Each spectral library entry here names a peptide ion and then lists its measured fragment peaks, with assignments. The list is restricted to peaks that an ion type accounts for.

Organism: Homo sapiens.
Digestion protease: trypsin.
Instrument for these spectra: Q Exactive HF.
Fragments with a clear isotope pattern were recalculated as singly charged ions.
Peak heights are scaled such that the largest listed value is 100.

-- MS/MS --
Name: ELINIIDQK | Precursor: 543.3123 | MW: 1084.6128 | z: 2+
MZ = 147.11 I = 16 label = y1
MZ = 215.14 I = 100 label = a2
MZ = 225.12 I = 10 label = b2-H2O
MZ = 243.13 I = 49 label = b2
MZ = 257.16 I = 17 label = y2-H2O
MZ = 258.15 I = 41 label = y2-NH3
MZ = 275.17 I = 41 label = y2
MZ = 338.21 I = 11 label = b3-H2O
MZ = 341.22 I = 17 label = internal LIN
MZ = 390.20 I = 36 label = y3
MZ = 503.28 I = 33 label = y4
MZ = 616.37 I = 18 label = y5
MZ = 713.38 I = 11 label = y6-NH3
MZ = 730.41 I = 38 label = y6
MZ = 843.49 I = 16 label = y7
Est. probability: 0.99

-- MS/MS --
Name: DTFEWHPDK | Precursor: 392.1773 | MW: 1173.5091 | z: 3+
MZ = 147.11 I = 57 label = y1
MZ = 159.09 I = 41 label = imm W
MZ = 180.10 I = 17 label = y3++
MZ = 189.09 I = 43 label = a2
MZ = 217.08 I = 14 label = b2
MZ = 262.14 I = 20 label = y2
MZ = 341.18 I = 11 label = y3-H2O
MZ = 359.19 I = 100 label = y3
MZ = 435.18 I = 11 label = internal EWH-H2O
MZ = 453.19 I = 28 label = internal EWH
MZ = 478.24 I = 20 label = y4-H2O
MZ = 496.25 I = 12 label = y4
MZ = 682.33 I = 15 label = y5
MZ = 793.36 I = 17 label = y6-H2O
MZ = 811.37 I = 10 label = y6
Est. probability: 0.99

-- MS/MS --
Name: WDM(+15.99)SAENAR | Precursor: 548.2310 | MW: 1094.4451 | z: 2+
MZ = 158.09 I = 9 label = y1-NH3
MZ = 159.09 I = 47 label = imm W
MZ = 175.12 I = 37 label = y1
MZ = 229.13 I = 6 label = y2-NH3
MZ = 246.15 I = 18 label = y2
MZ = 360.20 I = 11 label = y3
MZ = 489.24 I = 15 label = y4
MZ = 543.25 I = 5 label = y5-NH3
MZ = 560.28 I = 100 label = y5
MZ = 629.30 I = 7 label = y6-H2O
MZ = 647.31 I = 25 label = y6
MZ = 730.35 I = 33 label = y7-CH4SO
MZ = 794.35 I = 6 label = y7
MZ = 845.37 I = 45 label = y8-CH4SO
MZ = 909.37 I = 11 label = y8
Est. probability: 0.99